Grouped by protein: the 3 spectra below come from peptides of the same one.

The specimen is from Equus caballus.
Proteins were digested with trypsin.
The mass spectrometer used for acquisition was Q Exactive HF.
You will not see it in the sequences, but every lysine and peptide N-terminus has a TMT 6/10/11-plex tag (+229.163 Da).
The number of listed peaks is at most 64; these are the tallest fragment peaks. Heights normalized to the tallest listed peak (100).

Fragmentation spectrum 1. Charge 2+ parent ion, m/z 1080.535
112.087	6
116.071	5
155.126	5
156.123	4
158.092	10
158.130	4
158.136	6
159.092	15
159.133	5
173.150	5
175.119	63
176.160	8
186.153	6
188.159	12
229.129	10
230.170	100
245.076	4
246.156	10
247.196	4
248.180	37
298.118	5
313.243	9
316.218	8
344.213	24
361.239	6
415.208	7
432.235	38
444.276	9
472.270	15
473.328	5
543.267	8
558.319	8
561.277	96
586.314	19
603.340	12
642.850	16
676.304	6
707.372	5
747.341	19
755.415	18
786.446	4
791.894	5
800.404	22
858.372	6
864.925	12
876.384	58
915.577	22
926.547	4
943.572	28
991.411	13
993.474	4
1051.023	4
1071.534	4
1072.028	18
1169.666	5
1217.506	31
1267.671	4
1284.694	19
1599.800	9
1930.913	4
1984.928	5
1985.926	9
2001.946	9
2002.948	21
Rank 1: NQNKPEDEADEWAR, probability 99%
Explained peaks:
  175.12 y1+
  246.16 y2+
  432.24 y3+
  561.28 y4+
  676.30 y5+
  747.34 y6+
  876.38 y7+
  991.41 y8+
  1217.51 y10+
  344.21 b1+
  472.27 b2+
  586.31 b3+
  943.57 b4+
  1169.67 b6+
  1284.69 b7+
  642.85 b7++
  707.37 b8++
  1599.80 b10+
  800.40 b10++
  864.93 b11++
  993.47 b13++
  158.09 y1-NH3+
  229.13 y2-NH3+
  415.21 y3-NH3+
  543.27 y4-H2O+
  858.37 y7-H2O+
  926.55 b4-NH3+
  1267.67 b7-NH3+
  791.89 b10-NH3++
  316.22 a1+
  444.28 a2+
  558.32 a3+
  915.58 a4+
  1071.53 parent-H2O++
  1072.03 parent-NH3++
  245.08 internal-ED
  112.09 R-NH3 immonium
  159.09 W immonium
  230.17 cleaved tag

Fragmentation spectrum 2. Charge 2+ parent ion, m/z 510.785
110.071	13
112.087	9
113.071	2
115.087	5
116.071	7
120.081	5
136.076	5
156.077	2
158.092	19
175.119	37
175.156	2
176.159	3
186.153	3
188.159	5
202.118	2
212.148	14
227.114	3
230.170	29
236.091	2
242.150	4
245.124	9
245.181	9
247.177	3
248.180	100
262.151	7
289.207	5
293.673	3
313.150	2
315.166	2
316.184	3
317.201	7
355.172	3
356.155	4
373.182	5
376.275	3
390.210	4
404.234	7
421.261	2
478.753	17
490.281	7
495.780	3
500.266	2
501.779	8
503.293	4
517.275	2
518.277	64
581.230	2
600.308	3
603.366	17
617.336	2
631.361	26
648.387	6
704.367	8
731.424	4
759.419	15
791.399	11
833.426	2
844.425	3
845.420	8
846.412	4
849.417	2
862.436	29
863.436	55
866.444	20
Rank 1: SSNLQSR, probability 99%
Explained peaks:
  175.12 y1+
  262.15 y2+
  390.21 y3+
  503.29 y4+
  617.34 y5+
  704.37 y6+
  317.20 b1+
  404.23 b2+
  518.28 b3+
  631.36 b4+
  759.42 b5+
  158.09 y1-NH3+
  245.12 y2-NH3+
  373.18 y3-NH3+
  600.31 y5-NH3+
  500.27 b3-H2O+
  289.21 a1+
  490.28 a3+
  603.37 a4+
  731.42 a5+
  501.78 parent-H2O++
  315.17 internal-SNL
  112.09 R-NH3 immonium
  230.17 cleaved tag

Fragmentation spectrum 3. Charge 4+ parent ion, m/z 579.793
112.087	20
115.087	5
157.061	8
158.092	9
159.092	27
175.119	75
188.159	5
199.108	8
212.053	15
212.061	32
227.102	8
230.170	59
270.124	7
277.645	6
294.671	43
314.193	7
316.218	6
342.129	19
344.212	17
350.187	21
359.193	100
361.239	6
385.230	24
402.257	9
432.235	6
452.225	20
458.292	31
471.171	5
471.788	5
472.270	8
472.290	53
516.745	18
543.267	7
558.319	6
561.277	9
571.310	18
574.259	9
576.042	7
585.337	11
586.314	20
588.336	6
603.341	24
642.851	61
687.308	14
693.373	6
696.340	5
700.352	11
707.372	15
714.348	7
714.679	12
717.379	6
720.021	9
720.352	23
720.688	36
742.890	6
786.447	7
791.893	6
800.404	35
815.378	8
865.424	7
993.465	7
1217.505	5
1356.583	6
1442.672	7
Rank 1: NQNKPEDEADEWARR, probability 99%
Explained peaks:
  175.12 y1+
  402.26 y3+
  588.34 y4+
  294.67 y4++
  717.38 y5+
  359.19 y5++
  452.23 y7++
  516.75 y8++
  574.26 y9++
  687.31 y11++
  344.21 b1+
  472.27 b2+
  586.31 b3+
  472.29 b4++
  585.34 b6++
  642.85 b7++
  707.37 b8++
  742.89 b9++
  800.40 b10++
  158.09 y1-NH3+
  314.19 y2-NH3+
  385.23 y3-NH3+
  571.31 y4-NH3+
  700.35 y5-NH3+
  350.19 y5-H2O++
  815.38 y6-NH3+
  1356.58 y11-NH3+
  791.89 b10-NH3++
  316.22 a1+
  558.32 a3+
  199.11 internal-PE-CO
  227.10 internal-PE
  342.13 internal-PED
  471.17 internal-PEDE
  543.27 internal-EWAR
  112.09 R-NH3 immonium
  159.09 W immonium
  230.17 cleaved tag

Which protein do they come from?
LIM domain binding 3 (LDB3, A0A5F5Q0G6).

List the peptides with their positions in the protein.
NQNKPEDEADEWAR (304-317), NQNKPEDEADEWARR (304-318), SSNLQSR (319-325).

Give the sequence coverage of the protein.
Covered: 22 of 708 residues = 3%.